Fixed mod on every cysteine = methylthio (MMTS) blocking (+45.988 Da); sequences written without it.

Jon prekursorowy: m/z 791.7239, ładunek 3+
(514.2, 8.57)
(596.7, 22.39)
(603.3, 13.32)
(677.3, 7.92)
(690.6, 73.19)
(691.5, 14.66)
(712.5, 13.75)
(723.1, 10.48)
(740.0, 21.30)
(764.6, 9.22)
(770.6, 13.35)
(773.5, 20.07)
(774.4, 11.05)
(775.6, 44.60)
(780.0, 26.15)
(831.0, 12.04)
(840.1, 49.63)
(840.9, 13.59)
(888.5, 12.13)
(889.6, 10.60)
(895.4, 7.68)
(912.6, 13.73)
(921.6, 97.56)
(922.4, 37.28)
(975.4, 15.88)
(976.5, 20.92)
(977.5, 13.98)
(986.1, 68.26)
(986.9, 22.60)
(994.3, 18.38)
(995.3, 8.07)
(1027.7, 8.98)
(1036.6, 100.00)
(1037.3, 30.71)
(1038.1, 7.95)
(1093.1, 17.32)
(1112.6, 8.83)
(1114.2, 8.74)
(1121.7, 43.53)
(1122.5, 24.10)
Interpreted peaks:
y5+: 603.3
y7+: 773.5
y8+: 888.5
y9+: 975.4
y12++: 690.6
y13++: 740.0
y14++: 775.6
y15++: 840.1
y16++: 921.6
y17++: 986.1
y18++: 1036.6
y19++: 1093.1
y20++: 1121.7
b8+: 895.4
b9+: 994.3
b20++: 1114.2
y20-H2O++: 1112.6
b5-H2O+: 514.2
b6-H2O+: 677.3
y7+ M+1: 774.4
b9+ M+1: 995.3
Likeliest peptide: MGLTEYEAVKEM(+15.99)SDGITELIK - very strong
Modified residues: oxidation on M12 | Molecular formula: C102H169N23O37S2 | Precursor error: +0.3 ppm | Matched intensity: 67% | Backbone bonds with an ion: 14 of 20 | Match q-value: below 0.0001

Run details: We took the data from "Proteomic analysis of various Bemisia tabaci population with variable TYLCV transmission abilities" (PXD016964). The material is from Bemisia tabaci. Sample conditions: material: whole adult insects; medium: cotton seedlings. Protease: trypsin. Acquired on LTQ Orbitrap Velos. Low-resolution MS/MS; allow 0.5 m/z on fragment masses.